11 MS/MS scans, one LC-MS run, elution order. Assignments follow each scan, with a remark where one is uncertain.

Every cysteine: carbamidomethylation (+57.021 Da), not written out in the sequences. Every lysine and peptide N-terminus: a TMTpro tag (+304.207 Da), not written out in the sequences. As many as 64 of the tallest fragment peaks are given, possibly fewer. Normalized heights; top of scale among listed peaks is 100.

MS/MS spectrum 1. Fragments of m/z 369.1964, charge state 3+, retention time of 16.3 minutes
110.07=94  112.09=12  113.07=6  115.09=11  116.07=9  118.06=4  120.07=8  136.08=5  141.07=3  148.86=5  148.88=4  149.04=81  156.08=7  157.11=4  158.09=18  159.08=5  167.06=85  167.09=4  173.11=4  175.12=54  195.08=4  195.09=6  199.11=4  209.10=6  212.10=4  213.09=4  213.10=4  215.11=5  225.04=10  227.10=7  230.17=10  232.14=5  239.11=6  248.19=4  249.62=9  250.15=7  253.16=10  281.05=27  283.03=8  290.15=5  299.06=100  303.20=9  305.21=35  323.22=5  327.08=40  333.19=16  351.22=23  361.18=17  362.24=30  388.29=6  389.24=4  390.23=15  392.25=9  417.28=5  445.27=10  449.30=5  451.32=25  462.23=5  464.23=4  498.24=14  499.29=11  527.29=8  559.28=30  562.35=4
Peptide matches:
1. GM(ox)VHADR [80%]
2. something else [20%]
Peak annotations: 175.12 = y1+ +R, 290.15 = y2+ +D, 361.18 = y3+ +A, 498.24 = y4+ +H, 249.62 = y4++, 362.24 = b1+ +G, 157.11 = y1-H2O+, 158.09 = y1-NH3+, 445.27 = b2-CH4SO+, 110.07 = H immonium, 112.09 = R-NH3 immonium, 305.21 = intact tag

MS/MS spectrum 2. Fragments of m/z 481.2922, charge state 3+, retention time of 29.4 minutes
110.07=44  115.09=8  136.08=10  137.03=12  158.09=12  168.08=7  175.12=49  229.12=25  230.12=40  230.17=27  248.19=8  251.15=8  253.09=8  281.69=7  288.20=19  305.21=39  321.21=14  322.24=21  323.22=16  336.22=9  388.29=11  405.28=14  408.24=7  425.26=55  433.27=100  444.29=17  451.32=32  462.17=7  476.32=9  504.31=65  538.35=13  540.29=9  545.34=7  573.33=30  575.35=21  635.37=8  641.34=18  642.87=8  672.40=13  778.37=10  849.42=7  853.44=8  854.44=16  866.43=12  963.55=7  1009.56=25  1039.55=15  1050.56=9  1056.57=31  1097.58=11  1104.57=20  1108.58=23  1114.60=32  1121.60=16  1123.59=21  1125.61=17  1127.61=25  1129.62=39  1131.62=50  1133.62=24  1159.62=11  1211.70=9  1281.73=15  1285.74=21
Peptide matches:
1. REVTNSK [40%]
2. something else [60%]
Peak annotations: 451.32 = y1+ +K, 538.35 = y2+ +S, 635.37 = y3-NH3+, 963.55 = y6-H2O+, 573.33 = b2-NH3+, 672.40 = b3-NH3+, 305.21 = intact tag

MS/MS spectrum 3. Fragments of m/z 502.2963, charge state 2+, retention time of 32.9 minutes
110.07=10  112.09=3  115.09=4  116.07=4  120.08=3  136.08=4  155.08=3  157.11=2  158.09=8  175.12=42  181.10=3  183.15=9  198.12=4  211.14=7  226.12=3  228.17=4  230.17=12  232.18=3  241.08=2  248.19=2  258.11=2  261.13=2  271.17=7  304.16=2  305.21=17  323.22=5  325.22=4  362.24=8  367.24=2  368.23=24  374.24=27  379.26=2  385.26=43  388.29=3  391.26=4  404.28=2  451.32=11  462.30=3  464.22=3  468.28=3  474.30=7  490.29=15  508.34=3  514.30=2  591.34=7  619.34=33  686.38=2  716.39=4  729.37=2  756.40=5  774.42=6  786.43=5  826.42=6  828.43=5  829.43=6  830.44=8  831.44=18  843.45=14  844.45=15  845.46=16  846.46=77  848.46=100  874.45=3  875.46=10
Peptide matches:
1. GAGEPIR [60%]
2. something else [40%]
Peak annotations: 175.12 = y1+ +R, 385.26 = y3+ +PI, 514.30 = y4+ +E, 362.24 = b1+ +G, 490.29 = b3+ +AG, 619.34 = b4+ +E, 716.39 = b5+ +P, 157.11 = y1-H2O+, 158.09 = y1-NH3+, 271.17 = y2-NH3+, 367.24 = y3-H2O+, 368.23 = y3-NH3+, 462.30 = a3+, 591.34 = a4+, 258.11 = int. AGE, 112.09 = R-NH3 immonium, 305.21 = intact tag

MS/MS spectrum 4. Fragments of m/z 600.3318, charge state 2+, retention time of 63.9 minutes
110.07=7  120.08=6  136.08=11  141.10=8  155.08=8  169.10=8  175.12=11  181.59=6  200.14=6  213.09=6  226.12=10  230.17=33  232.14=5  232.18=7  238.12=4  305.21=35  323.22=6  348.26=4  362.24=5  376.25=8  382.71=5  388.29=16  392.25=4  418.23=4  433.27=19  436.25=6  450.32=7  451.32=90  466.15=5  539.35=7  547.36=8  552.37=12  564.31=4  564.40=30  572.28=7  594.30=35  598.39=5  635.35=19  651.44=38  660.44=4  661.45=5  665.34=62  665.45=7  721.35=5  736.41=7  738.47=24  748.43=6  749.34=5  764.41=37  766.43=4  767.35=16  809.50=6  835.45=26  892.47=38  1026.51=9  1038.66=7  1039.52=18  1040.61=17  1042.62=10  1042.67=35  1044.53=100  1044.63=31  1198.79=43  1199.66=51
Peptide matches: no peptide assigned
Some peaks fit a peptide that may have been co-isolated: SSDAVAGPASSLK/3 at m/z 600.01, with 451.32 = y1+, 564.40 = y2+, 594.30 = b3+, 651.44 = y3+, 665.34 = b4+, 738.47 = y4+, 764.41 = b5+, 809.50 = y5+, 835.45 = b6+, 892.47 = b7+

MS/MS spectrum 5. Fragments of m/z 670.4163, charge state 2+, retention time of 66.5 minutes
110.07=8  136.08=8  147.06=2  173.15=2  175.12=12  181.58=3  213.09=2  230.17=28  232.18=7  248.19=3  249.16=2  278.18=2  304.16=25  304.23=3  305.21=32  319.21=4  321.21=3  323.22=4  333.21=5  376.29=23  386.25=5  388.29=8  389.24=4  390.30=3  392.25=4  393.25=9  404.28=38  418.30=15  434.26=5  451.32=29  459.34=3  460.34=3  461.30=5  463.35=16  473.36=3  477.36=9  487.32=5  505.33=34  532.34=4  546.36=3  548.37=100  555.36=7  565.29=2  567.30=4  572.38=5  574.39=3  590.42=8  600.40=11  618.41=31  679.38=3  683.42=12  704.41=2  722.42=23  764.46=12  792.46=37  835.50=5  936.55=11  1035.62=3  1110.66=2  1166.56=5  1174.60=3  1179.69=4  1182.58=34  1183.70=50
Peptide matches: no reliable match

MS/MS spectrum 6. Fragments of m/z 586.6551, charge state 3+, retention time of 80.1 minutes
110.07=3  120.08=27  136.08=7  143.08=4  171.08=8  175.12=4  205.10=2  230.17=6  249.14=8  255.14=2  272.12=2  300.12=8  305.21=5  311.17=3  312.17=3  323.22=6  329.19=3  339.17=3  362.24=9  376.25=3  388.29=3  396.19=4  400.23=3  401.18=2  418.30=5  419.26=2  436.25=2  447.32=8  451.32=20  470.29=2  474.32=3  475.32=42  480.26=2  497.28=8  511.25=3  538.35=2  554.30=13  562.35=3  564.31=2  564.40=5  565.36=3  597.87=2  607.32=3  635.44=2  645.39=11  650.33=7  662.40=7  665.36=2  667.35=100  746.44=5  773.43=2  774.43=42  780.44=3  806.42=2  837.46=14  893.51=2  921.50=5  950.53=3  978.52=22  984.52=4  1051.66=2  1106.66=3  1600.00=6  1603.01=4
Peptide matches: unassigned

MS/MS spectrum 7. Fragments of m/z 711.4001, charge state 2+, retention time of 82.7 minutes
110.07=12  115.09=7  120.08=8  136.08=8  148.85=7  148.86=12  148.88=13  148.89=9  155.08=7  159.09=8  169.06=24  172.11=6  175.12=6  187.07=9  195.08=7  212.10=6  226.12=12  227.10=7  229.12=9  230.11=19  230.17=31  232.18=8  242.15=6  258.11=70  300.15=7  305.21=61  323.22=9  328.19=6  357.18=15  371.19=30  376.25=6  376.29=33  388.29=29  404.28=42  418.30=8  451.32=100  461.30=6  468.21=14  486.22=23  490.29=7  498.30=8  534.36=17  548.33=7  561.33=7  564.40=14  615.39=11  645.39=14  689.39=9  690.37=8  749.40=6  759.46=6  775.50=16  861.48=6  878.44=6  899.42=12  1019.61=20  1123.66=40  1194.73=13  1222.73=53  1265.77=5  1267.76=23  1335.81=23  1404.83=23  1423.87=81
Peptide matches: unassigned

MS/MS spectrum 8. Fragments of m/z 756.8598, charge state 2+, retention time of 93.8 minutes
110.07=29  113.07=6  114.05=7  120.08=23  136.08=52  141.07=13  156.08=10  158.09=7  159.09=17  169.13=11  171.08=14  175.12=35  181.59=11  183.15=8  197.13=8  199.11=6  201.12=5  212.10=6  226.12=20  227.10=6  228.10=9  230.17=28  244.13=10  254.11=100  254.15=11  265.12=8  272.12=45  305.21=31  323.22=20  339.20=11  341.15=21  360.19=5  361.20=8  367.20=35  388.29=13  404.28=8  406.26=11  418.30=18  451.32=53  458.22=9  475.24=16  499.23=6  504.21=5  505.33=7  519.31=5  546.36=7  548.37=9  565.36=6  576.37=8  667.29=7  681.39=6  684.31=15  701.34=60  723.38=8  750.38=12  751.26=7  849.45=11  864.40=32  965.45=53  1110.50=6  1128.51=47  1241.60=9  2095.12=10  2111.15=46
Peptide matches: unknown

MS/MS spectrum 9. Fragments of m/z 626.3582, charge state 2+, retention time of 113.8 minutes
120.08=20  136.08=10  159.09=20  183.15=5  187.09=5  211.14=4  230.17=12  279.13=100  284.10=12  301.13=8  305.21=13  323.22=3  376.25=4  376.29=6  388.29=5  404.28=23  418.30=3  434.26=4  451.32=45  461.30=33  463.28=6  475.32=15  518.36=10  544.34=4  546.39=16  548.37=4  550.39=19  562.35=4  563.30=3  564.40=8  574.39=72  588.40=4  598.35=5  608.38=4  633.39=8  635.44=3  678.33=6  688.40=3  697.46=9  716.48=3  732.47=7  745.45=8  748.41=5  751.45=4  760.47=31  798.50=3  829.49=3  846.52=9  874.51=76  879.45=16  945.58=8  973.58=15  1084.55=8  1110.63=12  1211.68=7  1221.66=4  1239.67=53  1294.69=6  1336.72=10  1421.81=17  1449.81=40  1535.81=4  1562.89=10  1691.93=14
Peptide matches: no reliable match

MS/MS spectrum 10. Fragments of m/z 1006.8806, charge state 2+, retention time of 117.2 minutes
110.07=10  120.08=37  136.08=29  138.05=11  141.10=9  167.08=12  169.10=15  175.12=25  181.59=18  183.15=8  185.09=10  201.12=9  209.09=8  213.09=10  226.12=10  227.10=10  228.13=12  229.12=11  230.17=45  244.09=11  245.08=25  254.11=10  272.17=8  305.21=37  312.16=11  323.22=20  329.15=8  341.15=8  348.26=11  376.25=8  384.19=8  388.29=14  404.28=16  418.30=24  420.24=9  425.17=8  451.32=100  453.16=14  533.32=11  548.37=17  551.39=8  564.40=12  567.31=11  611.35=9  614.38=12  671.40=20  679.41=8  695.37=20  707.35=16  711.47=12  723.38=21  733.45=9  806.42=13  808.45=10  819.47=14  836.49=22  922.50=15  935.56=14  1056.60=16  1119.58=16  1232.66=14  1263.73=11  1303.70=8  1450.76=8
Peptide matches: unknown

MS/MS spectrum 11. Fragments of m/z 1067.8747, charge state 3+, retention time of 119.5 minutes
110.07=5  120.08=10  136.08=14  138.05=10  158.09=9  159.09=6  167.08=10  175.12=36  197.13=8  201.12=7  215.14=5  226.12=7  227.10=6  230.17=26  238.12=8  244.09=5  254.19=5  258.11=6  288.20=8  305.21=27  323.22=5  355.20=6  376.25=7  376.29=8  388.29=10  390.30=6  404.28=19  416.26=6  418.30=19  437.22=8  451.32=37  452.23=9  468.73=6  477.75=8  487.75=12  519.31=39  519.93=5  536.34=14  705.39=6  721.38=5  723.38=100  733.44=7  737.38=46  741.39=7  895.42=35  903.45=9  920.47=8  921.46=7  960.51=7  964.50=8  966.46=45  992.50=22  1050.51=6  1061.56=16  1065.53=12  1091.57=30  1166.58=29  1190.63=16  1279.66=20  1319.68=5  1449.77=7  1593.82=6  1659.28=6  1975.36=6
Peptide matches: no reliable match

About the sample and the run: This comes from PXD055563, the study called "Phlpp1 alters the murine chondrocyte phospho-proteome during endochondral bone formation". The sample derives from Mus musculus. Sample conditions: material: chondrocytes; extract: total protein (unenriched); fraction: 04. Digestion protease: trypsin. Note that the instrument was Orbitrap Fusion Lumos.